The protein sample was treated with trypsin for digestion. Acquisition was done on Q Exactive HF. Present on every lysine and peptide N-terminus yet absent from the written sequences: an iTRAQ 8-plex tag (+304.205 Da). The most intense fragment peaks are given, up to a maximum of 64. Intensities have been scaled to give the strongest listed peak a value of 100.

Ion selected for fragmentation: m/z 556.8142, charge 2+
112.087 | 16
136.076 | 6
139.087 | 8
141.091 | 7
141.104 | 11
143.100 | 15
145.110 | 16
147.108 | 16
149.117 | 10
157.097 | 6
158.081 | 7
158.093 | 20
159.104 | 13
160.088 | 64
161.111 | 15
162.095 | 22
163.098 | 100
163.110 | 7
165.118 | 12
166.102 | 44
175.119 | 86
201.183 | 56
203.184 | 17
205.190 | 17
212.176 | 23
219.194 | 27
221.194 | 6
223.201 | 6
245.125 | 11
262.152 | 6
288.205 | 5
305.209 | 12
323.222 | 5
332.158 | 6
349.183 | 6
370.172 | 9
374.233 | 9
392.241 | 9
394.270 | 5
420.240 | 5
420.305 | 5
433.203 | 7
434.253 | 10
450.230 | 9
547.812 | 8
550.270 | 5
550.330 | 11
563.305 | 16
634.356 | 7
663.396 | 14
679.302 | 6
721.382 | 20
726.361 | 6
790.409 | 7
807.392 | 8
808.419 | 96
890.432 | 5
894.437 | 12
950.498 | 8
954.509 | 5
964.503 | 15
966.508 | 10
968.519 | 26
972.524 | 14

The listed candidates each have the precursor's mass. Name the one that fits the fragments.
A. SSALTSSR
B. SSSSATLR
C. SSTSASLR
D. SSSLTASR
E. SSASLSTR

A, SSALTSSR. For the b and y ions, the match counts are 8 for A, 5 for B, 5 for C, 5 for D and 5 for E.

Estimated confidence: confident, 99%
Annotation: 175.12 is y(1); 721.38 is y(7); 158.09 is y(1)-NH3; 112.09 is immonium R-NH3; 663.40 is b(4); 305.21 is whole tag; 245.13 is y(2)-NH3; 450.23 is y(4); 392.24 is b(1); 547.81 is prec-H2O++; 634.36 is y(6); 433.20 is y(4)-NH3; 262.15 is y(2); 332.16 is y(3)-NH3; 349.18 is y(3)